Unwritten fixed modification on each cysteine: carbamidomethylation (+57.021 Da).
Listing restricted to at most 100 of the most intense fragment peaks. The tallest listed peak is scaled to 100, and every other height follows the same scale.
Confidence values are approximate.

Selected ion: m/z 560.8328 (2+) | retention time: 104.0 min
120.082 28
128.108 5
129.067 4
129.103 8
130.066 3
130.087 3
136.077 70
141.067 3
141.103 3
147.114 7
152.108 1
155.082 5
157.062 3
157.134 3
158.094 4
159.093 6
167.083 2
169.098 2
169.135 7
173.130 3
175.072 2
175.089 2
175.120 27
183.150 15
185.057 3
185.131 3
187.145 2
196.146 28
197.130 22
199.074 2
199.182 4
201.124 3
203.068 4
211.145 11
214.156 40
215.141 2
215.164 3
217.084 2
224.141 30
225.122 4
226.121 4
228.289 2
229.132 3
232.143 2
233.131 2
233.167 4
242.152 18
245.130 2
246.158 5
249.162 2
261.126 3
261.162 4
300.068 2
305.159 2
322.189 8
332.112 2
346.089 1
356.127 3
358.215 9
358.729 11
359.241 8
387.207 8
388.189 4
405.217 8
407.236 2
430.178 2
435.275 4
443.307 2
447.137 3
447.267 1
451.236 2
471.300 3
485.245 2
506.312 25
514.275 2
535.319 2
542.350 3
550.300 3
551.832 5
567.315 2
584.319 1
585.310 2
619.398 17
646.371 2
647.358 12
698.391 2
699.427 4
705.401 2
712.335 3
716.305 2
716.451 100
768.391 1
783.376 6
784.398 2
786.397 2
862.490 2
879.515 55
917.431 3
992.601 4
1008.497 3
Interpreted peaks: y1 +R 175.120, y2 +A 246.158, y3 +I 359.241, y4 +F 506.312, y5 +L 619.398, y6 +P 716.451, y6 2+ 358.729, y7 +Y 879.515, y8 +L 992.601, b2 +QL 242.152, b3 +Y 405.217, y1-NH3 158.094, y2-NH3 229.132, y6-NH3 699.427, y7-NH3 862.490, b2-H2O 224.141, b2-NH3 225.122, b3-H2O 387.207, b3-NH3 388.189, b4-NH3 485.245, a2 214.156, precursor-H2O 2+ 551.832, IA-CO internal 157.134, PL-CO internal 183.150, IA internal 185.131, PL internal 211.145, YP-CO internal 233.131, LF-CO internal 233.167, YP internal 261.126, LF internal 261.162, PLF internal 358.215, PLFI internal 471.300, imm F 120.082, imm Y 136.077
Match: QLYPLFIAR
Estimated confidence: 0.99
Modified residues: none
Molecular formula: C55H85N13O12
Calculated mass: 1119.6441 Da
Precursor mass error: +6.2 ppm
Share of listed intensity explained: 69%
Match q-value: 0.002
Protein match: Ran-GTPase activating protein 1 C-terminal domain-containing protein (A0A8R1WH66)
Location: 479-487
Species: Bombyx mori
Neutral mass: 1119.651 Da
Specificity: one end was not made by the enzyme
Order not shown by the fragments: none

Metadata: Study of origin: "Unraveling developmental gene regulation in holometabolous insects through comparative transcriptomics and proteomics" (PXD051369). The sample was sourced from Bombyx mori. Sample conditions: material: whole animal; time: egg, freshly laid (white); stage: egg. Digestion protease: trypsin. Note that the data were acquired on Orbitrap Exploris 480 with HCD fragmentation.